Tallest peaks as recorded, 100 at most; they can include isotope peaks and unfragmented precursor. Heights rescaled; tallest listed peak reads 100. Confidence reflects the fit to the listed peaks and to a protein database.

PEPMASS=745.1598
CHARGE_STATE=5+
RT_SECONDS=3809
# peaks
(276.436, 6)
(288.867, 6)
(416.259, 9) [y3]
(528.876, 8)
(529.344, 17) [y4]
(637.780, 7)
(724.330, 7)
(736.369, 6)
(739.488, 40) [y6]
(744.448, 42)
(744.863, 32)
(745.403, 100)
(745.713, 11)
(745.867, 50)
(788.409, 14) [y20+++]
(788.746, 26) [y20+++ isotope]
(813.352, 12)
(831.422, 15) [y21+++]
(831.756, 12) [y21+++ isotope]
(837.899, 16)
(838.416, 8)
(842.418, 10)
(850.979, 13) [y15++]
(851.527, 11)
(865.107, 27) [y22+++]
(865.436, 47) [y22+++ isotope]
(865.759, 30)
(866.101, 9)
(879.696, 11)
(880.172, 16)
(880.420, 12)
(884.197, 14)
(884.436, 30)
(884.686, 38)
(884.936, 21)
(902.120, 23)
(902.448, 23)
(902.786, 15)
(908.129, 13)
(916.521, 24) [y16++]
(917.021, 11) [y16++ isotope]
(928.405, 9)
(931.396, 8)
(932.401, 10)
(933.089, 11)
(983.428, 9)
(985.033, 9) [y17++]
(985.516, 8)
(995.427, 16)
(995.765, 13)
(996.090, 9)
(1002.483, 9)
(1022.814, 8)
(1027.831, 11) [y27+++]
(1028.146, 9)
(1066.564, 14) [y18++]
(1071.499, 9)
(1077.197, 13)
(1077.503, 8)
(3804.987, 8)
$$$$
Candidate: GMPAHFSDSAQTEAC[Carbamidomethyl]YHMLSRPQPAPDPLLLQR
Estimated confidence: very likely
Monoisotopic mass: 3720.7599 Da
Explained intensity: 28%
Backbone bonds with an ion: 11 of 32
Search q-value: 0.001

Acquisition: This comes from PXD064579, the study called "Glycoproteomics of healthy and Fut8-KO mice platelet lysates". Species sampled: Mus musculus. Sample details: material: platelet lysate; extract: HILIC glycopeptide enrichment of tryptic peptides. Peptides were produced with trypsin as the protease. The spectra come from Orbitrap Exploris 480, and fragmentation was by HCD.